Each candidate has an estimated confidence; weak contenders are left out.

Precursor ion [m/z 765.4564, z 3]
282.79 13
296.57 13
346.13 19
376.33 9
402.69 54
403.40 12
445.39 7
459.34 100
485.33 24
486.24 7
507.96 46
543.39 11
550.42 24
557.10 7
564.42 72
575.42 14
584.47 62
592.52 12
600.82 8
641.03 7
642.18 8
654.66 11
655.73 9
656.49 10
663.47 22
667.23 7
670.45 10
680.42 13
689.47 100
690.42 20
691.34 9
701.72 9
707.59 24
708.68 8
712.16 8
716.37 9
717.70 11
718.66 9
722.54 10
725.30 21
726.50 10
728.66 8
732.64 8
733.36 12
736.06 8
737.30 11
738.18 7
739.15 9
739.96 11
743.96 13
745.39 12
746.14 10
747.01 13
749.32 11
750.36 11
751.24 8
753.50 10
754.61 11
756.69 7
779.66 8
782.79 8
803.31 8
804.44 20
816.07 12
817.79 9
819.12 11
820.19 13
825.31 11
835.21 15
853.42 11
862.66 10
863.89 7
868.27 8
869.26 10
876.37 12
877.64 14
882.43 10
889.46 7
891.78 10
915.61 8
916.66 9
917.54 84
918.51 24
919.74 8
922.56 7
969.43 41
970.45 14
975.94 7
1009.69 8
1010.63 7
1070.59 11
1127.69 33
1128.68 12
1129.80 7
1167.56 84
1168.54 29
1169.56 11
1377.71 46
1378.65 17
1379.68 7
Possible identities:
- [TMT6plex]-QPHVLLPLPTPTDLPGLTR	0.99
Calculated mass: 2293.3361 Da | Error: +4.9 ppm | Bond coverage: 10 of 18 | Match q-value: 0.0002
Identified fragments:
543.39,y5
656.49,y6
485.33,y9^2
1070.59,y10
1167.56,y11
584.47,y11^2
641.03,y12^2
1377.71,y13
689.47,y13^2
346.13,b4^2
804.44,b5
402.69,b5^2
917.54,b6
459.34,b6^2
507.96,b7^2
1127.69,b8
663.47,b10^2
712.16,b11^2
820.19,b13^2
876.37,b14^2
889.46,a6
564.42,b8^2 or a3
969.43,y9 or y18^2
918.51,b6 iso1
1128.68,b8 iso1
1168.54,y11 iso1
1378.65,y13 iso1

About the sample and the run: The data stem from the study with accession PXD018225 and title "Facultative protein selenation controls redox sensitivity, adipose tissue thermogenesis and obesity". This one is from Mus musculus. Proteolytic enzyme: trypsin. Tandem mass spectra were obtained on LTQ Orbitrap Velos by means of CID fragmentation. Fragment masses are of low resolution, good to about 0.5 m/z.